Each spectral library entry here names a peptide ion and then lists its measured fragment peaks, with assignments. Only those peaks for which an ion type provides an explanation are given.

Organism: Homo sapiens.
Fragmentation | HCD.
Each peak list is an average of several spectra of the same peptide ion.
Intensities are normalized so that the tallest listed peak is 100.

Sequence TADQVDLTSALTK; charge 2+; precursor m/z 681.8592
129.102	11	y1-H2O
130.087	6	y1-NH3
145.097	56	a2
147.112	16	y1
173.092	50	b2
187.072	9	int(AD)
244.094	39	int(DQ)
248.161	18	y2
288.120	29	b3
315.131	9	int(ADQ)
343.163	8	int(DQV)
361.243	10	y3
398.165	6	b4-H2O
416.176	16	b4
432.280	9	y4
458.190	7	int(DQVD)
497.241	9	b5-H2O
515.247	8	b5
519.315	14	y5
587.311	7	y11-NH3^2+
620.361	30	y6
621.373	7	y6 iso1
733.445	23	y7
848.474	100	y8
947.540	58	y9
1058.586	8	y10-NH3
1075.599	14	y10
1173.602	11	y11-NH3
1190.626	44	y11
Assignment confidence: 99%